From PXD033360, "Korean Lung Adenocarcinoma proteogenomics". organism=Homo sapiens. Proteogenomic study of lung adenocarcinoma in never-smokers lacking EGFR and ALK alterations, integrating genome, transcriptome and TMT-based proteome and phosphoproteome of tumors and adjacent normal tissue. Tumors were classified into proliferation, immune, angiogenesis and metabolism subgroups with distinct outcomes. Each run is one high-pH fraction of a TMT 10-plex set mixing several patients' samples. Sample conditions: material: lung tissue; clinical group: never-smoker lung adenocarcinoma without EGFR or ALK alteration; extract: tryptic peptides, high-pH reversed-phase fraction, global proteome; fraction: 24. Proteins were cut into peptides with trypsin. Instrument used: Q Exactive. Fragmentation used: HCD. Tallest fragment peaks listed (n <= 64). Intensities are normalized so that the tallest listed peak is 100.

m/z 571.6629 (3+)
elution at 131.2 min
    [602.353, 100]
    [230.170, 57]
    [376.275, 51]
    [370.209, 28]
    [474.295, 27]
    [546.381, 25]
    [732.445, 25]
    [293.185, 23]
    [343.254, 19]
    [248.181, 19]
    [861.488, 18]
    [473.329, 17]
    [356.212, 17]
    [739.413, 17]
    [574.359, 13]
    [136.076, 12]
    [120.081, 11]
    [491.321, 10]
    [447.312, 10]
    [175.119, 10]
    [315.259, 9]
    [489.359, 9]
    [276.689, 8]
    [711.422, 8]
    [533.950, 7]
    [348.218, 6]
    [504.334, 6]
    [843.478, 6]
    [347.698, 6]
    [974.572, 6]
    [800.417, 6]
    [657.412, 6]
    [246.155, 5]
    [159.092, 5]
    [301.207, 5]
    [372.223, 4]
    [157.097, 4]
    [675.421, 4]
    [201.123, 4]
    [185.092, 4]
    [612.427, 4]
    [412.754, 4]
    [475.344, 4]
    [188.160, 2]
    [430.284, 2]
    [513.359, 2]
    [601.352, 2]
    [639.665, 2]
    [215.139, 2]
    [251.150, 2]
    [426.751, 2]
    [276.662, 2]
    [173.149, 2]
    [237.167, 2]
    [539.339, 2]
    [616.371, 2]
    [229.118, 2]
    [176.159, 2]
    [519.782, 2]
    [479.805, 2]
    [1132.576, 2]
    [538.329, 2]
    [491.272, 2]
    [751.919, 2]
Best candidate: (+229.16)-IMQHLEGEGLK(+229.16)
Chance of being right: 0.99
Mods: a TMT 6/10/11-plex tag on the N-terminus and a TMT 6/10/11-plex tag on K11; Formula: C70[13C]8H131N17[15N]2O21S; Monoisotopic mass: 1711.9697 Da; Error: -1.6 ppm; Intensity explained: 64%; Bonds covered: 10 of 10; Protein match: Mitochondrial ribosome-associated GTPase 1 (MTG1, Q9BT17); Residues: 96-106; Organism: Homo sapiens; Measured neutral mass: 1711.967 Da; Stretches of unproven order: none
Peak annotations: y1 at 376.275, y2 at 489.359, y3 at 546.381, y4 at 675.421, y5 at 732.445, y6 at 861.488, y7 at 974.572, b1 at 343.254, b2 at 474.295, b3 at 602.353, b4 at 739.413, b4(2+) at 370.209, b5(2+) at 426.751, b6(2+) at 491.272, b7(2+) at 519.782, y4-H2O at 657.412, y6-H2O at 843.478, a1 at 315.259, a3 at 574.359, a4 at 711.422, int HL at 251.150, tag ion at 230.170